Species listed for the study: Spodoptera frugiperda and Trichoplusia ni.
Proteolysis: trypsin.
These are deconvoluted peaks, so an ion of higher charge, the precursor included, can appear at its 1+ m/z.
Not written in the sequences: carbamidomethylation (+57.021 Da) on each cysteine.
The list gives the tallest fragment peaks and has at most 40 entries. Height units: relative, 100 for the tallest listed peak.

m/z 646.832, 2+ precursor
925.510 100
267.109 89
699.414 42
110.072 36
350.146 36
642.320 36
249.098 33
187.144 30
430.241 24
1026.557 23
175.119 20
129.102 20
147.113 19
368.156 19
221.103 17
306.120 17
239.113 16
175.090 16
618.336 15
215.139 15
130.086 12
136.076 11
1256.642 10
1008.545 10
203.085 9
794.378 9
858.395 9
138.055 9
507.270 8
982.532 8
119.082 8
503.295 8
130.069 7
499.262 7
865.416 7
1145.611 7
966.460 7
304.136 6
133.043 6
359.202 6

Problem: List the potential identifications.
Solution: EHTPEPVSIQR
Confidence: very high, 99%
Other candidates: none found

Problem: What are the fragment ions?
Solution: y(1) at 175.119, y(4) at 503.295, y(6) at 699.414, y(8) at 925.510, y(9) at 1026.557, b(2) at 267.109, b(3) at 368.156, y(9)-H2O at 1008.545, y(10)-H2O at 1145.611, b(2)-H2O at 249.098, b(3)-H2O at 350.146, a(2) at 239.113, H immonium at 110.072